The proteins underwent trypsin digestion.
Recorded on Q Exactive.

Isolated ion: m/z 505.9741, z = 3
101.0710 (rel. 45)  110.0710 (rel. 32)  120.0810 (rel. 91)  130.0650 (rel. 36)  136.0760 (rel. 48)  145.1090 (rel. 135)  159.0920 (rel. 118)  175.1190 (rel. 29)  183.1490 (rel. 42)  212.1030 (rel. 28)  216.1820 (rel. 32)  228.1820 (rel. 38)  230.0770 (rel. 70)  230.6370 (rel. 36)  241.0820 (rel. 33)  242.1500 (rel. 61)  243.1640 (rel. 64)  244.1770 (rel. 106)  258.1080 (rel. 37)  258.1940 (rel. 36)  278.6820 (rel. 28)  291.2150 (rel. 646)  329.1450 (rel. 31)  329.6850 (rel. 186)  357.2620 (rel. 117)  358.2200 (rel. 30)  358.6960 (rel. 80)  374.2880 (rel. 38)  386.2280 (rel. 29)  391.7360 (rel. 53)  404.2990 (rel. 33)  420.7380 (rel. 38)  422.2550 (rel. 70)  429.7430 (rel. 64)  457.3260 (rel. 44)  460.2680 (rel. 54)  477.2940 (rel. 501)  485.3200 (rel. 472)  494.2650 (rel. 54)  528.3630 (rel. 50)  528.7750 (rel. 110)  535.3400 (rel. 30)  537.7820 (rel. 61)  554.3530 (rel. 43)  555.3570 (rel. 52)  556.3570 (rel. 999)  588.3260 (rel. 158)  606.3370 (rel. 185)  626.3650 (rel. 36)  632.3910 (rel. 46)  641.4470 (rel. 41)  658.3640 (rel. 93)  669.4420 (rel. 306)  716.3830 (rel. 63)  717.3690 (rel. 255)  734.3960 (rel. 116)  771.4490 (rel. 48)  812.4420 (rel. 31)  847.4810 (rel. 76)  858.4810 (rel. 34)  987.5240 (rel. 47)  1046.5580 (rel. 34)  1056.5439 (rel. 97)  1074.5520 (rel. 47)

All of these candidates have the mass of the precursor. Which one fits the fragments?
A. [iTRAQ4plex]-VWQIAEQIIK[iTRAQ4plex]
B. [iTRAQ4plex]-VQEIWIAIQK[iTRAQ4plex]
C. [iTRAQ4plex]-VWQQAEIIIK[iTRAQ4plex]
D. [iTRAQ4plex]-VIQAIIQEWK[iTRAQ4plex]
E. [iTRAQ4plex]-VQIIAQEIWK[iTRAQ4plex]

It's D: [iTRAQ4plex]-VIQAIIQEWK[iTRAQ4plex]. For the b and y ions, the match counts are 3 for A, 2 for B, 3 for C, 10 for D and 6 for E.

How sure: 99%
Peak identities:
- b4, 556.3570
- y1, 291.2150
- y2, 477.2940
- b3, 485.3200
- b5, 669.4420
- y4-NH3, 717.3690
- y3, 606.3370
- y3-H2O, 588.3260
- cleaved tag, 145.1090
- immonium W, 159.0920
- b2, 357.2620
- y4, 734.3960
- b1, 244.1770
- y4-H2O^2, 358.6960
- y5, 847.4810
- y4-H2O, 716.3830
- int. IQ, 242.1500
- y2-NH3, 460.2680
- a4, 528.3630
- immonium Q, 101.0710
- a3, 457.3260
- a5, 641.4470
- int. QE, 258.1080
- y2-NH3^2, 230.6370
- a1, 216.1820